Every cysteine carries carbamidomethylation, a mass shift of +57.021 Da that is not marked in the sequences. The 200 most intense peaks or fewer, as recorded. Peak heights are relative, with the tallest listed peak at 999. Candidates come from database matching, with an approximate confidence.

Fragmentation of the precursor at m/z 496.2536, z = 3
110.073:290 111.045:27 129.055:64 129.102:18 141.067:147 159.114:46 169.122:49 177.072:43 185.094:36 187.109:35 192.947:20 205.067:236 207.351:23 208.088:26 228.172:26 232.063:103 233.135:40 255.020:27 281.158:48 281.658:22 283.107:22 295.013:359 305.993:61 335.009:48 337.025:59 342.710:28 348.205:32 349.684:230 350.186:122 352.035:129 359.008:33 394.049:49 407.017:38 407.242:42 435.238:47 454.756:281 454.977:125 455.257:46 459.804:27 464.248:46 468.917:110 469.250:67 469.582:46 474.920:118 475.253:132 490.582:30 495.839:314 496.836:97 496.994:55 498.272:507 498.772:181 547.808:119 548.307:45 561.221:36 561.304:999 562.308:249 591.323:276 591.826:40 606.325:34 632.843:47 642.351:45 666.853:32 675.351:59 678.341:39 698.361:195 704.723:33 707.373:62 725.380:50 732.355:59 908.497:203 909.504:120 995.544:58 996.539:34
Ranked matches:
* M[+15.9949]GTSVSPLHPSTTR - 0.99
PTMs: oxidation on M1
From protein: Sialic acid-binding Ig-like lectin 7 (SIGLEC7, Q9Y286)
Protein positions: 185-198
Annotation: 110.07 imm(H), 141.07 b(2)-CH4SO, 159.11 int(SV-CO), 177.07 a(2), 185.09 int(SP), 187.11 int(SV), 205.07 b(2), 281.16 y(5)^2, 281.66 y(5)^2 M+1, 348.21 int(PLH), 349.68 y(6)^2, 350.19 y(6)^2 M+1, 435.24 int(SPLH), 454.76 y(8)^2, 455.26 y(8)^2 M+1, 464.25 y(4), 474.92 precursor-CH4SO^3, 475.25 precursor-CH4SO^3 M+1, 490.58 precursor-NH3^3, 498.27 y(9)^2, 498.77 y(9)^2 M+1, 547.81 y(10)^2, 548.31 y(10)^2 M+1, 561.30 y(5), 562.31 y(5) M+1, 591.32 y(11)^2, 591.83 y(11)^2 M+1, 632.84 y(12)-H2O^2, 698.36 y(6), 908.50 y(8), 909.50 y(8) M+1, 995.54 y(9), 996.54 y(9) M+1

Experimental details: Source organism: Homo sapiens. Fragmentation mode: HCD.